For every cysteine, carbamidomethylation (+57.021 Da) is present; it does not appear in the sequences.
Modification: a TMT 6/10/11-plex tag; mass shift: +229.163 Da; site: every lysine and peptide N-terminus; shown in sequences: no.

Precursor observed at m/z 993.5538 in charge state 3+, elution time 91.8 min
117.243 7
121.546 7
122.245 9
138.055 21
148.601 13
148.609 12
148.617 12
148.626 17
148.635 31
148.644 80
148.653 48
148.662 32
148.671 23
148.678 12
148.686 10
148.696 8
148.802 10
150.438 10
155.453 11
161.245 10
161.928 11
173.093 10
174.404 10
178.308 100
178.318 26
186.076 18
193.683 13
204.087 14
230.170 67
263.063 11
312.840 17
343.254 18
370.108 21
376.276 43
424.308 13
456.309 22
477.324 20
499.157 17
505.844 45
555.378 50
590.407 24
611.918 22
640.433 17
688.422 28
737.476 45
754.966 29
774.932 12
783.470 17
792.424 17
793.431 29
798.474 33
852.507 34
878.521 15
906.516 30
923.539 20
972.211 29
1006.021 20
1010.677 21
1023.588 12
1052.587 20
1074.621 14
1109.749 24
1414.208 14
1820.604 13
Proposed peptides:
1) NKPLVVIGGGDSAMEEAN[+0.9840]FLTK (99%)
Molecular formula: C124[13C]12H223N28[15N]3O40S
Calculated mass: 2977.6403 Da
Mass error: -0.2 ppm
Cleavages seen: 14 of 21
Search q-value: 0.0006
Precursor neutral mass: 2977.640 Da
Order taken from the database: N1-L4, G9-D11, A13-E15
Ions assigned:
117.243 7 unassigned
121.546 7 unassigned
122.245 9 unassigned
138.055 21 unassigned
148.601 13 unassigned
148.609 12 unassigned
148.617 12 unassigned
148.626 17 unassigned
148.635 31 unassigned
148.644 80 unassigned
148.653 48 unassigned
148.662 32 unassigned
148.671 23 unassigned
148.678 12 unassigned
148.686 10 unassigned
148.696 8 unassigned
148.802 10 unassigned
150.438 10 unassigned
155.453 11 unassigned
161.245 10 unassigned
161.928 11 unassigned
173.093 10 unassigned
174.404 10 unassigned
178.308 100 unassigned
178.318 26 unassigned
186.076 18 unassigned
193.683 13 unassigned
204.087 14 unassigned
230.170 67 cleaved tag
263.063 11 unassigned
312.840 17 unassigned
343.254 18 unassigned
370.108 21 unassigned
376.276 43 y1+
424.308 13 unassigned
456.309 22 b4++
477.324 20 y2+
499.157 17 unassigned
505.844 45 b5++
555.378 50 b6++
590.407 24 y3+
611.918 22 b7++
640.433 17 b8++
688.422 28 unassigned
737.476 45 y4+
754.966 29 b11++
774.932 12 unassigned
783.470 17 unassigned
792.424 17 unassigned
793.431 29 unassigned
798.474 33 b12++
852.507 34 y5+
878.521 15 unassigned
906.516 30 y6-NH3+
923.539 20 y6+
972.211 29 unassigned
1006.021 20 unassigned
1010.677 21 b5+
1023.588 12 unassigned
1052.587 20 y7+
1074.621 14 unassigned
1109.749 24 b6+
1414.208 14 unassigned
1820.604 13 unassigned

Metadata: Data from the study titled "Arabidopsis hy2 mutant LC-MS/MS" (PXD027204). Organism: Arabidopsis thaliana. Proteolytic enzyme: trypsin. MS instrument: Orbitrap Fusion Lumos | fragmentation: HCD.